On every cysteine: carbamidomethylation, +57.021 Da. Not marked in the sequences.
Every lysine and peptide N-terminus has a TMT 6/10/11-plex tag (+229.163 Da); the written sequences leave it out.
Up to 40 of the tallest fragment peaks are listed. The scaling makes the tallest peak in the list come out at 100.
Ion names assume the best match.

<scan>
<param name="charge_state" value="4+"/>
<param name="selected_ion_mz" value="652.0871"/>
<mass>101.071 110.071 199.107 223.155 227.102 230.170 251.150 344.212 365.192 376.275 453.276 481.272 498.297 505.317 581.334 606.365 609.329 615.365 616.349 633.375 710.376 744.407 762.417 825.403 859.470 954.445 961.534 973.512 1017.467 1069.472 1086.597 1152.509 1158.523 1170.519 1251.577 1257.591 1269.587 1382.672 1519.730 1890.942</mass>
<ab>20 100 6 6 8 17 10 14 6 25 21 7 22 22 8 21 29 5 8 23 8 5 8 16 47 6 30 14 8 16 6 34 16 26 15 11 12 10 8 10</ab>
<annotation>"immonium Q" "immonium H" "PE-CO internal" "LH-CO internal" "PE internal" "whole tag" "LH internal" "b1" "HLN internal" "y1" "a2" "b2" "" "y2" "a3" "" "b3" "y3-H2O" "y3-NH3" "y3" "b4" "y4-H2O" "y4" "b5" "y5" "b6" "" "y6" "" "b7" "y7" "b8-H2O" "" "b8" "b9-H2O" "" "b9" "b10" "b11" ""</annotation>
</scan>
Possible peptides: {"NHQTDEDTVLHLNPEQEK": 0.99}
Elemental formula: C105[13C]8H179N29[15N]2O39; Calculated monoisotopic mass: 2604.3186 Da; Protein's organism: Nematostella vectensis; Order not shown by the fragments: none

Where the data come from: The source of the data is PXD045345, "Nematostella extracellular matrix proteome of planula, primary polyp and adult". Source species: Nematostella vectensis. Sample details: material: decellularized mesoglea (extracellular matrix). The digest was prepared with trypsin. Instrument used: Q Exactive.